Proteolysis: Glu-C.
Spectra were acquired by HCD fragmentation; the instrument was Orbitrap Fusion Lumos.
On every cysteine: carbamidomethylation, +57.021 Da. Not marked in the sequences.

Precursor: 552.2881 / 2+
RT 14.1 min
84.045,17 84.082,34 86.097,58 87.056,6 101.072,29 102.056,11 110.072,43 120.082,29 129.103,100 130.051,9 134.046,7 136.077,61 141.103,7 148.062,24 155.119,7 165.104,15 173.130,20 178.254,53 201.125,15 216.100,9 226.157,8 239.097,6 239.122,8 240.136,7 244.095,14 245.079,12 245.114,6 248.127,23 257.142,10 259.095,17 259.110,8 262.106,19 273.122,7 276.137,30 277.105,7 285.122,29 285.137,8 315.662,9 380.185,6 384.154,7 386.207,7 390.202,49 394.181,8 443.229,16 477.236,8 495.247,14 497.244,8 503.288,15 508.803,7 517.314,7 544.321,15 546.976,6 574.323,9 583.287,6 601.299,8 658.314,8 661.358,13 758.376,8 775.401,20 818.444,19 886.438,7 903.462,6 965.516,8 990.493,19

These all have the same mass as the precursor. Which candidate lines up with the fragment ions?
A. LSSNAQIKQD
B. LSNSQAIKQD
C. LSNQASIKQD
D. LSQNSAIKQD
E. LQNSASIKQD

Option D. b and y ions that find a matching peak: 8 for A, 9 for B, 10 for C, 12 for D and 8 for E.

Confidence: near certain, 99%
Fragment assignments:
* 84.045 = imm(Q-NH3)
* 84.082 = imm(K-NH3)
* 86.097 = imm(L/I)
* 87.056 = imm(N)
* 101.072 = imm(Q)
* 134.046 = y1+
* 173.130 = a2+
* 201.125 = b2+
* 244.095 = y2-H2O+
* 245.079 = y2-NH3+
* 262.106 = y2+
* 273.122 = internal NSA
* 386.207 = internal NSAI
* 390.202 = y3+
* 443.229 = b4+
* 503.288 = y4+
* 574.323 = y5+
* 583.287 = b6-H2O+
* 601.299 = b6+
* 661.358 = y6+
* 758.376 = y7-NH3+
* 775.401 = y7+
* 886.438 = y8-NH3+
* 903.462 = y8+
* 990.493 = y9+